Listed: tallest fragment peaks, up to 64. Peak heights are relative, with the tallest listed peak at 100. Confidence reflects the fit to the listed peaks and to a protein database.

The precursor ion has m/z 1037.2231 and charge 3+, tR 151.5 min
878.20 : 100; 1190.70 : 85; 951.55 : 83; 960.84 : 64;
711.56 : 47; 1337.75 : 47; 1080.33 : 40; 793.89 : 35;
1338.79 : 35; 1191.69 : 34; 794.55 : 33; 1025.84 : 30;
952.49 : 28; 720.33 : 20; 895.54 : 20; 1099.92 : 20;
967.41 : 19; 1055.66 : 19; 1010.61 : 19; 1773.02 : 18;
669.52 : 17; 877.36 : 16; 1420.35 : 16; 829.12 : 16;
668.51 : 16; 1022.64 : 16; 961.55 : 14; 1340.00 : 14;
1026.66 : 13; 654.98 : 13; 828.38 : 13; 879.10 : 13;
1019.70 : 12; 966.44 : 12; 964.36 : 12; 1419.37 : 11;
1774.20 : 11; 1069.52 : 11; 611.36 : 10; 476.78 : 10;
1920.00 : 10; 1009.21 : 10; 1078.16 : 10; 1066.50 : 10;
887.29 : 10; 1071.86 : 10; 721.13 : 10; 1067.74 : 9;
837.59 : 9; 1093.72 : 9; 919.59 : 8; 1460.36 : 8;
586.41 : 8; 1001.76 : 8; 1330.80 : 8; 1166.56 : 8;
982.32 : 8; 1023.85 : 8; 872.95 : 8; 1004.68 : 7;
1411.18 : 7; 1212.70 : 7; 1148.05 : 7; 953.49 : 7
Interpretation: (tmt)-DGALSPVELQSLFSVFPAAPWGPELPR 0.90
PTMs: a TMT 6/10/11-plex tag on the N-terminus
Intensity explained: 56%
Cleavages seen: 10 of 26
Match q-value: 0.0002
Source protein: Mitochondrial Rho GTPase 2 (RHOT2, Q8IXI1)
Position in protein: 321-347
Species: Homo sapiens
Ion assignments:
878.20 : 100 b15-H2O²⁺; 1190.70 : 85 y11; 951.55 : 83 y8; 960.84 : 64 b16²⁺;
711.56 : 47 ?; 1337.75 : 47 y12; 1080.33 : 40 b19²⁺; 793.89 : 35 b13²⁺;
1338.79 : 35 y12 13C; 1191.69 : 34 y11 13C; 794.55 : 33 ?; 1025.84 : 30 ?;
952.49 : 28 y8 13C; 720.33 : 20 ?; 895.54 : 20 ?; 1099.92 : 20 ?;
967.41 : 19 ?; 1055.66 : 19 ?; 1010.61 : 19 ?; 1773.02 : 18 b15;
669.52 : 17 y12²⁺; 877.36 : 16 ?; 1420.35 : 16 ?; 829.12 : 16 ?;
668.51 : 16 y6; 1022.64 : 16 y9; 961.55 : 14 ?; 1340.00 : 14 ?;
1026.66 : 13 ?; 654.98 : 13 ?; 828.38 : 13 ?; 879.10 : 13 ?;
1019.70 : 12 ?; 966.44 : 12 ?; 964.36 : 12 ?; 1419.37 : 11 ?;
1774.20 : 11 b15 13C; 1069.52 : 11 ?; 611.36 : 10 y5; 476.78 : 10 ?;
1920.00 : 10 b16; 1009.21 : 10 b17²⁺; 1078.16 : 10 ?; 1066.50 : 10 ?;
887.29 : 10 b15²⁺; 1071.86 : 10 ?; 721.13 : 10 ?; 1067.74 : 9 ?;
837.59 : 9 b14²⁺; 1093.72 : 9 y10; 919.59 : 8 ?; 1460.36 : 8 ?;
586.41 : 8 b4; 1001.76 : 8 ?; 1330.80 : 8 ?; 1166.56 : 8 ?;
982.32 : 8 ?; 1023.85 : 8 ?; 872.95 : 8 ?; 1004.68 : 7 y9-H2O;
1411.18 : 7 ?; 1212.70 : 7 b21-H2O²⁺; 1148.05 : 7 ?; 953.49 : 7 ?

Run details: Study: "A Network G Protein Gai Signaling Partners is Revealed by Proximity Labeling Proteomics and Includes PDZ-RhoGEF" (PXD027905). Sample species: Homo sapiens. Protease used: trypsin. Run on Orbitrap Fusion, fragmented with CID. Fragment tolerance: 0.5 m/z.